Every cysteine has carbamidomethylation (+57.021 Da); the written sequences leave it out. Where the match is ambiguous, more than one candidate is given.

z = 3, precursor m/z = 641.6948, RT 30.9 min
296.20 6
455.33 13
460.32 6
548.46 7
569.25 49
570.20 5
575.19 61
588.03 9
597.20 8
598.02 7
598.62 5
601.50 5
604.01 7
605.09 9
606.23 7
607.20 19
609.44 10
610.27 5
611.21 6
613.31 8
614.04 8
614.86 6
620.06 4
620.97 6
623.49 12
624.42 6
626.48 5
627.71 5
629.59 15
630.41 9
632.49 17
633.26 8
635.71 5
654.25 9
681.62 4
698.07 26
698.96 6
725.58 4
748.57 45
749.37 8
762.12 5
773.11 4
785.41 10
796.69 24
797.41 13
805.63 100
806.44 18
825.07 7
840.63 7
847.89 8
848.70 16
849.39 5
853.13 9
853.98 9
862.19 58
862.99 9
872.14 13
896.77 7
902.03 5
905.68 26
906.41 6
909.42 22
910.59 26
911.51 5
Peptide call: AKAGELKVVNGAAASQPPSK (confidence 0.90)
Chemical formula: C83H143N25O27
Calculated mass: 1922.0585 Da
Cleavages seen: 5 of 19
From protein: Splicing factor 3B subunit 1 (SF3B1, O75533)
Observed mass: 1922.063 Da
Ion assignments:
575.19 y18^3
613.31 y13^2
748.57 b16^2
785.41 y8
797.41 b8
862.19 y18^2

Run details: Organism: Homo sapiens. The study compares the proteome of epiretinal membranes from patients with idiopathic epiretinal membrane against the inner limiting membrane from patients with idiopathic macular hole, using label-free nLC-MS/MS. Conditions of this sample: material: epiretinal membrane; clinical group: idiopathic epiretinal membrane. Protein cleavage by trypsin. Measured on Orbitrap Fusion (CID). Expect fragment mass errors of up to 0.5 m/z.